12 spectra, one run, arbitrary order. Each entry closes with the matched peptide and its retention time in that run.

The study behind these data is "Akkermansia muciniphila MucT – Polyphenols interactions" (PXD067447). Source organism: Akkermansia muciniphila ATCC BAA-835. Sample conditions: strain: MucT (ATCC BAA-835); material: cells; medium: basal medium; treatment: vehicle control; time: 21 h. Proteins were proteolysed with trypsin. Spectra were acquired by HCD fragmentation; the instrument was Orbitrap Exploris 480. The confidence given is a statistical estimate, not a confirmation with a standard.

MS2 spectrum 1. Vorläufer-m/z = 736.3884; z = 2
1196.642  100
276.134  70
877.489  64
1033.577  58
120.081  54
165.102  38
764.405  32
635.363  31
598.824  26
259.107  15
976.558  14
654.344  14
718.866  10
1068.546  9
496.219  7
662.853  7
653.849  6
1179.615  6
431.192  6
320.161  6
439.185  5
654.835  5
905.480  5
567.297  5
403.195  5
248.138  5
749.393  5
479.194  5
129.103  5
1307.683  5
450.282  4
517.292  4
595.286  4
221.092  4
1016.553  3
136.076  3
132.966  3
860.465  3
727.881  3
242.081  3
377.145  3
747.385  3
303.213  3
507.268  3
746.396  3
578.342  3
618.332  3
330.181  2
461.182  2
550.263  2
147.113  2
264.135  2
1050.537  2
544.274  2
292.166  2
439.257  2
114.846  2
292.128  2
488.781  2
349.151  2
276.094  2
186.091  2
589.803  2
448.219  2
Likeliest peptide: FQYGVLEGQFRK [0.99]
Peak identities:
147.113,y1
303.213,y2
450.282,y3
578.342,y4
635.363,y5
764.405,y6
877.489,y7
976.558,y8
488.781,y8++
1033.577,y9
517.292,y9++
1196.642,y10
598.824,y10++
662.853,y11++
276.134,b2
496.219,b4
595.286,b5
129.103,y1-H2O
618.332,y5-NH3
746.396,y6-H2O
747.385,y6-NH3
860.465,y7-NH3
1016.553,y9-NH3
1179.615,y10-NH3
1307.683,y11-NH3
653.849,y11-H2O++
654.344,y11-NH3++
259.107,b2-NH3
479.194,b4-NH3
248.138,a2
727.881,parent-NH3++
221.092,internal-YG
264.135,internal-QY-CO
292.128,internal-QY
320.161,internal-YGV
349.151,internal-QYG
448.219,internal-QYGV
120.081,Imm-F
136.076,Imm-Y
Retention time: 27.6 min

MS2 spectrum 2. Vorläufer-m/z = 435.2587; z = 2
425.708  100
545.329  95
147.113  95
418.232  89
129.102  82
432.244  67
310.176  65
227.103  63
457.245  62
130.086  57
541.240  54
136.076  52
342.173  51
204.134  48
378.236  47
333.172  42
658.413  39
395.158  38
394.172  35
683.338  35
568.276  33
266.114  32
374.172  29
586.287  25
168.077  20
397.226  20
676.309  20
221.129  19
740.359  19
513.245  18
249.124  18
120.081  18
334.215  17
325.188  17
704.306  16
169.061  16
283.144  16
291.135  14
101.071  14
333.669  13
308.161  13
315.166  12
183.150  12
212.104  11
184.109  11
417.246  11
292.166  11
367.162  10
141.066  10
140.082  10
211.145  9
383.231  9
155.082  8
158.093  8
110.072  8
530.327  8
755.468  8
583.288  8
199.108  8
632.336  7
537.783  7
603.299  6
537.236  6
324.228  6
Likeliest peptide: NPLIVEGK [0.99]
Peak identities:
147.113,y1
204.134,y2
333.172,y3
432.244,y4
545.329,y5
658.413,y6
755.468,y7
378.236,y7++
212.104,b2
325.188,b3
129.102,y1-H2O
130.086,y1-NH3
315.166,y3-H2O
308.161,b3-NH3
184.109,a2
324.228,internal-PLI
Probably mixed in: QGPEFYK/2 at m/z 434.71, with y2 310.176, y3 457.245, y4 586.287, y5 683.338, y6 740.359
Retention time: 16.5 min

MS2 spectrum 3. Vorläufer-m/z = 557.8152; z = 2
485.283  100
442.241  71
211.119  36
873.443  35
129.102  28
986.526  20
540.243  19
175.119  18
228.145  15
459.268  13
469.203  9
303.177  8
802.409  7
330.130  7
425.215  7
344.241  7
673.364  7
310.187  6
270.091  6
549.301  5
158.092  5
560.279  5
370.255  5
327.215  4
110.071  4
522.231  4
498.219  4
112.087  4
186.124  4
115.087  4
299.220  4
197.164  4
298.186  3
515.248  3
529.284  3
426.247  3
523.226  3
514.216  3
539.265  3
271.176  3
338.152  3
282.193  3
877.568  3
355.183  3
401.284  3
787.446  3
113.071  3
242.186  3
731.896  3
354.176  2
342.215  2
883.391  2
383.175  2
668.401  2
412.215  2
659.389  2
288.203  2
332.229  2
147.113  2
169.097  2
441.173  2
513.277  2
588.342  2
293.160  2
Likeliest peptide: KLAEIQEQR [0.99]
Peak identities:
175.119,y1
303.177,y2
560.279,y4
673.364,y5
802.409,y6
873.443,y7
986.526,y8
242.186,b2
158.092,y1-NH3
549.301,parent-NH3++
112.087,Imm-R-NH3
Retention time: 10.2 min

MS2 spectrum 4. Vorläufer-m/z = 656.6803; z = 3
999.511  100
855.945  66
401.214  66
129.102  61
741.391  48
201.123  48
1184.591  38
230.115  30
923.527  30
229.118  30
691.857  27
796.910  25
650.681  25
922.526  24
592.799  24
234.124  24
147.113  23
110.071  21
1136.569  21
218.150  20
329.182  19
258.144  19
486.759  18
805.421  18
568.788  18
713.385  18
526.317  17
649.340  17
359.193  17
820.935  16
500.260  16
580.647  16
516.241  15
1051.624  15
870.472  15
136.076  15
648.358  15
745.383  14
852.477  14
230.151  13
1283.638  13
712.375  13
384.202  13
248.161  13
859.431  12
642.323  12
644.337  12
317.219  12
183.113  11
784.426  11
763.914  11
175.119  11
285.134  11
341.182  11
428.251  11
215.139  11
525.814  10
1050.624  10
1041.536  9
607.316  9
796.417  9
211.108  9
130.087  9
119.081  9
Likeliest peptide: SGITQVVFHPEVNQDVAK [0.99]
Peak identities:
147.113,y1
218.150,y2
317.219,y3
999.511,y9
500.260,y9++
1136.569,y10
568.788,y10++
1283.638,y11
642.323,y11++
691.857,y12++
741.391,y13++
805.421,y14++
855.945,y15++
258.144,b3
359.193,b4
129.102,y1-H2O
130.087,y1-NH3
201.123,y2-NH3
796.417,y14-H2O++
796.910,y14-NH3++
341.182,b4-H2O
230.151,a3
650.681,parent-H2O+++
211.108,internal-EV-H2O
215.139,internal-IT
229.118,internal-EV
230.115,internal-TQ
285.134,internal-FH
329.182,internal-TQV
384.202,internal-VFH
428.251,internal-TQVV
110.071,Imm-H
Retention time: 26.7 min

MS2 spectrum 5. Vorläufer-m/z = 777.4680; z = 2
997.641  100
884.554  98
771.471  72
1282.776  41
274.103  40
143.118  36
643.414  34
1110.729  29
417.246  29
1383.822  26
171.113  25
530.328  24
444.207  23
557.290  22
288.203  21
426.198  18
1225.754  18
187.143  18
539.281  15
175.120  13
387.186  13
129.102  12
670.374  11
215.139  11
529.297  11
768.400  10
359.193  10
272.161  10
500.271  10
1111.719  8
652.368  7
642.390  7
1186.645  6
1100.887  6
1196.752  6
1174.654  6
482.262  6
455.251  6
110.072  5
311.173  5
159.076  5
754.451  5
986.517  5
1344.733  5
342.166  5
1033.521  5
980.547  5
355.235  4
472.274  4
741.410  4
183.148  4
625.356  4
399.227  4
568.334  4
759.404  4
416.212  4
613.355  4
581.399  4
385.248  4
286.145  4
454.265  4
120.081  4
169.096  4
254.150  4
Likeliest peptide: GITGDILLQLLELR [0.99]
Peak identities:
175.120,y1
288.203,y2
417.246,y3
530.328,y4
643.414,y5
771.471,y6
884.554,y7
997.641,y8
1110.729,y9
1225.754,y10
1282.776,y11
1383.822,y12
171.113,b2
272.161,b3
444.207,b5
557.290,b6
670.374,b7
754.451,y6-NH3
254.150,b3-H2O
311.173,b4-H2O
426.198,b5-H2O
539.281,b6-H2O
652.368,b7-H2O
143.118,a2
416.212,a5
529.297,a6
159.076,internal-TG
187.143,internal-IT-CO
215.139,internal-IT
274.103,internal-TGD
355.235,internal-LLQ
387.186,internal-ITGD
399.227,internal-GDIL
Retention time: 56.4 min

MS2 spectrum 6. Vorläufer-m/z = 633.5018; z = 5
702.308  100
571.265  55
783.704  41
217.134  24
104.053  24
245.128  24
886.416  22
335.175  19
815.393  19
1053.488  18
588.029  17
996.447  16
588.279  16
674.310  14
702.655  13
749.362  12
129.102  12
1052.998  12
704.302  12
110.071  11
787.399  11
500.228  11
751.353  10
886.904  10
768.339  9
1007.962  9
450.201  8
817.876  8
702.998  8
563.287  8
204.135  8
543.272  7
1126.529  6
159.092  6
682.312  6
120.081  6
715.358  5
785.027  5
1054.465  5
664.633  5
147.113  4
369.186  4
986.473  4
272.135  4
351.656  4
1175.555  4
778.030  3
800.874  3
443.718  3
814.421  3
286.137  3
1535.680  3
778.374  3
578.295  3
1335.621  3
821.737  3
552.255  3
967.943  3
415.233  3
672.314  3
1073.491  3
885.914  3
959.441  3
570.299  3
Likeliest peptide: RDPMAMLPFIGYHVGDYWQHWLDMGK [0.99]
Peak identities:
147.113,y1
204.135,y2
335.175,y3
450.201,y4
563.287,y5
749.362,y6
886.416,y7
443.718,y7++
682.312,y10++
1535.680,y12
768.339,y12++
817.876,y13++
967.943,y15++
996.447,y16++
664.633,y16+++
1052.998,y17++
1126.529,y18++
751.353,y18+++
783.704,y19+++
272.135,b2
369.186,b3
500.228,b4
571.265,b5
286.137,b5++
702.308,b6
351.656,b6++
815.393,b7
129.102,y1-H2O
578.295,b10-NH3++
543.272,a5
674.310,a6
787.399,a7
217.134,internal-PF-CO
245.128,internal-PF
415.233,internal-PFIG
552.255,internal-HWLD
715.358,internal-PFIGYH
104.053,Imm-M
110.071,Imm-H
120.081,Imm-F
159.092,Imm-W
Retention time: 52.7 min

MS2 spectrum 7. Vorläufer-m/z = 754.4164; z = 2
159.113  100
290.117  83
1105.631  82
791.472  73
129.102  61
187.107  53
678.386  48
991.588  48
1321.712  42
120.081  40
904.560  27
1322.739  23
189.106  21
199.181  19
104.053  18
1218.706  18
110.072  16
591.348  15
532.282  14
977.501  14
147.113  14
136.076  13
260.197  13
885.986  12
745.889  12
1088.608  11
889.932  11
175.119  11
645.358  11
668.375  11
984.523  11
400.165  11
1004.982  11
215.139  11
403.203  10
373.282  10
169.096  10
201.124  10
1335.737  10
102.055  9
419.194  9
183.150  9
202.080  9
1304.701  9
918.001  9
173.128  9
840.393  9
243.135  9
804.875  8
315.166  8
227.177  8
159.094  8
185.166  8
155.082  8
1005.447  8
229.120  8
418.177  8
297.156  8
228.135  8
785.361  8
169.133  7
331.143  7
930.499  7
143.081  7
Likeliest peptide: SVCINSIISSMLLK [0.99]
Peak identities:
147.113,y1
260.197,y2
373.282,y3
591.348,y5
678.386,y6
791.472,y7
904.560,y8
991.588,y9
1105.631,y10
1218.706,y11
1321.712,y12
187.107,b2
290.117,b3
403.203,b4
129.102,y1-H2O
1088.608,y10-NH3
1304.701,y12-NH3
169.096,b2-H2O
159.113,a2
173.128,internal-SI-CO
199.181,internal-II-CO
201.124,internal-SI
227.177,internal-II
228.135,internal-IN
297.156,internal-INS-H2O
315.166,internal-INS
331.143,internal-CIN
418.177,internal-CINS
419.194,internal-ISSM
104.053,Imm-M
Retention time: 52.3 min

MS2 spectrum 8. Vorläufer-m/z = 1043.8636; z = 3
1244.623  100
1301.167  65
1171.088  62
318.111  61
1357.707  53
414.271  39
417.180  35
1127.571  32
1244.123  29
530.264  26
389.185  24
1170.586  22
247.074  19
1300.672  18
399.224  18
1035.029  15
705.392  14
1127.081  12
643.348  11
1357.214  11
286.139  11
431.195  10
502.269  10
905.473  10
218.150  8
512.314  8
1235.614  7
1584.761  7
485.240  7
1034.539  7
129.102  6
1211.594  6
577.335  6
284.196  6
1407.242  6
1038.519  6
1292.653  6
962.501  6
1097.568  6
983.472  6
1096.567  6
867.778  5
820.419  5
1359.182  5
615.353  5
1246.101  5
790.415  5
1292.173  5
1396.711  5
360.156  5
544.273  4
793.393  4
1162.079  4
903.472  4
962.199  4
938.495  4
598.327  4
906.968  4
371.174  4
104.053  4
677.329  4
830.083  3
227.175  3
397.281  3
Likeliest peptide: MDAVLLFSGQGAQKVGMGKDLYDQYPVAK [0.99]
Peak identities:
218.150,y2
414.271,y4
577.335,y5
705.392,y6
820.419,y7
1096.567,y9
1211.594,y10
1396.711,y12
1584.761,y14
1034.539,y19++
1170.586,y22++
1244.123,y23++
1300.672,y24++
1357.214,y25++
247.074,b2
318.111,b3
417.180,b4
530.264,b5
643.348,b6
790.415,b7
129.102,y1-H2O
1162.079,y22-NH3++
1235.614,y23-NH3++
389.185,a4
502.269,a5
615.353,a6
227.175,internal-LL
284.196,internal-AVL
286.139,internal-DAV
397.281,internal-AVLL
399.224,internal-DAVL
104.053,Imm-M
1097.568,y9 M+1
Retention time: 35.2 min

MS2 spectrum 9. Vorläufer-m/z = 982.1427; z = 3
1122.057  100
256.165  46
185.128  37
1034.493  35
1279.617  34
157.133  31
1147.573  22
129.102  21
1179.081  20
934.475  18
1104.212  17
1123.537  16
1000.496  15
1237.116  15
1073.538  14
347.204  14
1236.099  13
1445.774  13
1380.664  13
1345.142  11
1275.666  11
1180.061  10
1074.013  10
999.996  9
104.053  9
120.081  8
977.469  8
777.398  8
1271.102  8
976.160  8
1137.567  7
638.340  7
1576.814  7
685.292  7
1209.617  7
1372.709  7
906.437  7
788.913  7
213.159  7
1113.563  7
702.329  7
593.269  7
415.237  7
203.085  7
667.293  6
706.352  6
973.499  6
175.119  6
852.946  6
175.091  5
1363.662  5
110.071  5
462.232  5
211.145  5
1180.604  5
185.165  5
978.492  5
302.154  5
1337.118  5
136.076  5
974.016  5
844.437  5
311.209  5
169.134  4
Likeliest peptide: ALAMSNNPFMYQMGLKLGAEALMDTAR [0.99]
Peak identities:
175.119,y1
347.204,y3
462.232,y4
593.269,y5
706.352,y6
777.398,y7
906.437,y8
977.469,y9
1034.493,y10
1147.573,y11
1275.666,y12
638.340,y12++
1445.774,y14
1576.814,y15
788.913,y15++
852.946,y16++
934.475,y17++
999.996,y18++
1073.538,y19++
1122.057,y20++
1179.081,y21++
1236.099,y22++
1279.617,y23++
1345.142,y24++
1380.664,y25++
185.128,b2
256.165,b3
702.329,b7
844.437,y16-NH3++
1271.102,y23-NH3++
685.292,b7-NH3
157.133,a2
175.091,internal-AM-CO
203.085,internal-AM
302.154,internal-MGL
667.293,internal-PFMYQ
104.053,Imm-M
120.081,Imm-F
136.076,Imm-Y
1000.496,y18++ M+1
Retention time: 51.7 min

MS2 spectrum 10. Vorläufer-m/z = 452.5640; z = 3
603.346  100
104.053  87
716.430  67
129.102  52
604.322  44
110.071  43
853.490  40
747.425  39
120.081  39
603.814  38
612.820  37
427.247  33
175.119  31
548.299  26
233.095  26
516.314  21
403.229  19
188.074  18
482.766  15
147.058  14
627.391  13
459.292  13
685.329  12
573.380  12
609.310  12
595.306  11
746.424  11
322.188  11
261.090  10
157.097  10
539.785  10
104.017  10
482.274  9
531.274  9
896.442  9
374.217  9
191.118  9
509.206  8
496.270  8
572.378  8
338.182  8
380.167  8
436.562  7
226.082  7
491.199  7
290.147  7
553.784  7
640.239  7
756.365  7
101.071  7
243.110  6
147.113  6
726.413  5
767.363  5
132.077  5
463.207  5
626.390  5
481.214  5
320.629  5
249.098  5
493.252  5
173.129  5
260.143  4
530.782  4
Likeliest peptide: MENQHLSLLDR [0.99]
Peak identities:
175.119,y1
290.147,y2
403.229,y3
516.314,y4
603.346,y5
716.430,y6
853.490,y7
427.247,y7++
548.299,y9++
612.820,y10++
261.090,b2
320.629,b5++
482.274,y8-H2O++
482.766,y8-NH3++
539.785,y9-NH3++
603.814,y10-H2O++
233.095,a2
243.110,internal-NQ
338.182,internal-HLS
380.167,internal-NQH
493.252,internal-NQHL
101.071,Imm-Q
104.053,Imm-M
110.071,Imm-H
Retention time: 22.1 min

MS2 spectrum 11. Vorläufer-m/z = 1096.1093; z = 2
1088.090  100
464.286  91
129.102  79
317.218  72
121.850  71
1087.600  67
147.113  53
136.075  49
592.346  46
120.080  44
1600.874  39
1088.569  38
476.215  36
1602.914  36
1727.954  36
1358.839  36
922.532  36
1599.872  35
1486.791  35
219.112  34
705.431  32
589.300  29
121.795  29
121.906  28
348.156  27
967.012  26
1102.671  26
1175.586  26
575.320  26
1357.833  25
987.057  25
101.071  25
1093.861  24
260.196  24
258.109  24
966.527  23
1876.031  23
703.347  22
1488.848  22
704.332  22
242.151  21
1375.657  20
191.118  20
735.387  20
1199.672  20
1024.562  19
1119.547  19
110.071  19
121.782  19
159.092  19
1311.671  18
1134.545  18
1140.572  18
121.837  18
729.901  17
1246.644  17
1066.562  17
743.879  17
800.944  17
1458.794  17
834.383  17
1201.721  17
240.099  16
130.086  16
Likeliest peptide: AFEQLNMGVVRQLLQFGIK [0.99]
Peak identities:
147.113,y1
260.196,y2
317.218,y3
464.286,y4
592.346,y5
705.431,y6
1102.671,y9
1357.833,y12
1602.914,y14
922.532,y16++
987.057,y17++
219.112,b2
348.156,b3
476.215,b4
589.300,b5
703.347,b6
834.383,b7
1486.791,b13
1599.872,b14
1727.954,b15
966.527,b17++
129.102,y1-H2O
130.086,y1-NH3
575.320,y5-NH3
735.387,b13-NH3++
191.118,a2
1458.794,a13
1087.600,parent-NH3++
240.099,internal-EQ-H2O
242.151,internal-QL
258.109,internal-EQ
101.071,Imm-Q
120.080,Imm-F
1358.839,y12 M+1
1600.874,b14 M+1
Retention time: 51.8 min

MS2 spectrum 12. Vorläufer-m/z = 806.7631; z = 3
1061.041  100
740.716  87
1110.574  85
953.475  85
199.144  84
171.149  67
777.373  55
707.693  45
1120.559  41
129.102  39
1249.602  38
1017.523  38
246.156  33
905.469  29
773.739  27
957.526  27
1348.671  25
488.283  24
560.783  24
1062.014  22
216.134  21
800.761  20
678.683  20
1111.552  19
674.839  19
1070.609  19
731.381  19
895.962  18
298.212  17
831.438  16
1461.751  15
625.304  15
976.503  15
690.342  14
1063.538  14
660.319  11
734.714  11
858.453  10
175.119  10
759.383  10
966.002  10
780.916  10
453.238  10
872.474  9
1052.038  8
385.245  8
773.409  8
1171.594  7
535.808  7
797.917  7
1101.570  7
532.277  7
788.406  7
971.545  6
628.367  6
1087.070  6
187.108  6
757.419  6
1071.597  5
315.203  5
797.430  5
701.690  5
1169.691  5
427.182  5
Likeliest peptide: VVVSKDETVIVEGSAKSSDIEAR [0.99]
Peak identities:
175.119,y1
246.156,y2
488.283,y4
690.342,y6
777.373,y7
905.469,y8
453.238,y8++
976.503,y9
1063.538,y10
532.277,y10++
1120.559,y11
560.783,y11++
1249.602,y12
625.304,y12++
1348.671,y13
674.839,y13++
1461.751,y14
731.381,y14++
780.916,y15++
831.438,y16++
895.962,y17++
953.475,y18++
1017.523,y19++
1061.041,y20++
707.693,y20+++
1110.574,y21++
740.716,y21+++
773.739,y22+++
199.144,b2
298.212,b3
385.245,b4
628.367,b6
858.453,b8
957.526,b9
1070.609,b10
535.808,b10++
966.002,b19++
1087.070,b21++
1052.038,y20-H2O++
1101.570,y21-H2O++
171.149,a2
800.761,parent-H2O+++
187.108,internal-VS
216.134,internal-SK
315.203,internal-VSK
Retention time: 21.1 min